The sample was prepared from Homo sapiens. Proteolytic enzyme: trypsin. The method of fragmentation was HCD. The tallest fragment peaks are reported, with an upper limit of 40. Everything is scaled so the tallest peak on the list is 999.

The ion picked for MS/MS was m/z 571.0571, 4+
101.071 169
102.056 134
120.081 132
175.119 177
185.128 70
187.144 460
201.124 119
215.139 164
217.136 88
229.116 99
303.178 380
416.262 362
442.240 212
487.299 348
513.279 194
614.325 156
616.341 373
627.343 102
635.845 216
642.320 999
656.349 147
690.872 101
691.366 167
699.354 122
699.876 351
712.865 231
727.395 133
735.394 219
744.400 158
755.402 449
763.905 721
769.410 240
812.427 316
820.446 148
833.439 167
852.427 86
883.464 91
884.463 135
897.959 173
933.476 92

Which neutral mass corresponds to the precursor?
2280.199 Da, the result of (m/z minus 1.00728) times 4.

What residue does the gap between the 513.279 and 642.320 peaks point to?
Here the gap is 129.041, a match for glutamate (E) with its residue mass of 129.043.

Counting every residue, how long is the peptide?
A total of 21 residues.

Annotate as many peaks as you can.
175.12 y1 +R, 303.18 y3 +GA, 416.26 y4 +L, 487.30 y5 +A, 616.34 y6 +E, 744.40 y7 +Q, 635.85 y11^2, 699.88 y12^2 +Q, 735.39 y13^2 +A, 763.91 y14^2 +G, 820.45 y15^2 +L, 442.24 b4, 513.28 b5 +A, 642.32 b6 +E, 755.40 b7 +L, 812.43 b8 +G, 883.46 b9 +A, 712.87 b13^2, 769.41 b14^2 +L, 833.44 b15^2 +Q, 897.96 b16^2 +E, 933.48 b17^2 +A, 690.87 y12-18^2, 691.37 y12-17^2, 614.33 a6, 185.13 internal AL, 201.12 internal LD-28, 229.12 internal LD, 101.07 imm(Q), 102.06 imm(E)

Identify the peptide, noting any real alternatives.
1. GRLDAELGAQQRELQEALGAR | very strong

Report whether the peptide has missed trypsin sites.
2 left uncut: after R2 and R12.